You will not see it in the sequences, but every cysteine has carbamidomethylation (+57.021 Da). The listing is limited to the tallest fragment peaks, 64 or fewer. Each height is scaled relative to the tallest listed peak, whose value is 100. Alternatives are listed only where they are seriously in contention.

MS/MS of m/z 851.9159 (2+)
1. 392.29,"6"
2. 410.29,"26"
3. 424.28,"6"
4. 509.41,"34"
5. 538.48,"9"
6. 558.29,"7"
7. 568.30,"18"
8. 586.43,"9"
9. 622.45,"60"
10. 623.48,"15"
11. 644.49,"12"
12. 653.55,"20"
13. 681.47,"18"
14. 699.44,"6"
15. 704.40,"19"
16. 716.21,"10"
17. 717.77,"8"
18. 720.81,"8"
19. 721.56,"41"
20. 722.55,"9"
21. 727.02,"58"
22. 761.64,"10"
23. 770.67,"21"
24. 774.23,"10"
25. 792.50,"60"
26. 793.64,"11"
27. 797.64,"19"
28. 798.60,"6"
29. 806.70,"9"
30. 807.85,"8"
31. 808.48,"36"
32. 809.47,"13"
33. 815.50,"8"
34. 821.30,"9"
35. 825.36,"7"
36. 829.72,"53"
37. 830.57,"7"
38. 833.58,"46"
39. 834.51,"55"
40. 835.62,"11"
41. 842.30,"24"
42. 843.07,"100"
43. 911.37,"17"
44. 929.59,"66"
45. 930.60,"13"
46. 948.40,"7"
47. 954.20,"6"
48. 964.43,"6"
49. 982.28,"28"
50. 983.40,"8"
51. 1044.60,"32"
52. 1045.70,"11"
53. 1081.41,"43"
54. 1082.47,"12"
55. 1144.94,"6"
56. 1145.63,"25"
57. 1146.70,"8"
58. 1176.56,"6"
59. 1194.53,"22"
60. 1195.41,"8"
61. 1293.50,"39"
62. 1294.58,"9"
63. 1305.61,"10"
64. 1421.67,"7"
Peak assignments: y3 = 410.29 | y4 = 509.41 | y5 = 622.45 | y6 = 721.56 | y7 = 792.50 | y8 = 929.59 | y9 = 1044.60 | y10 = 1145.63 | y11 = 1305.61 | y11(2+) = 653.55 | y12(2+) = 727.02 | y13(2+) = 770.67 | b4 = 558.29 | b6 = 774.23 | b7 = 911.37 | b8 = 982.28 | b9 = 1081.41 | b10 = 1194.53 | b11 = 1293.50 | b12 = 1421.67 | y3-H2O = 392.29 | y6-NH3 = 704.40 | y11-H2O(2+) = 644.49 | b8-H2O = 964.43 | b10-H2O = 1176.56 | p-H2O(2+) = 843.07 | y5 iso1 = 623.48 | y6 iso1 = 722.55 | y7 iso1 = 793.64 | y8 iso1 = 930.60 | b8 iso1 = 983.40 | y9 iso1 = 1045.70 | b9 iso1 = 1082.47 | y10 iso1 = 1146.70 | b10 iso1 = 1195.41 | b11 iso1 = 1294.58
Proposed sequence: YSFCTDHAVLVQTR(+6.02)
Certainty: 0.99
Modified residues: a heavy SILAC label on R14
Theoretical neutral mass: 1701.8240 Da
Bonds covered: 12 of 13
Organism: Mus musculus
Precursor neutral mass: 1701.817 Da
Order not shown by the fragments: T13-R14

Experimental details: Material from Mus musculus was analysed. The study asks which proteins are induced by TGFβ in the mouse pituitary cell line TtT/GF, which has folliculostellate and pericyte-like properties. SILAC was used: vehicle-treated cells in light medium were mixed with heavy-labelled cells treated with TGFβ or with the TGFβ receptor I inhibitor SB431542, in three experiments, with fractionated samples measured twice. Digestion: trypsin. Measured on LTQ Orbitrap. Fragment masses are of low resolution, good to about 0.5 m/z.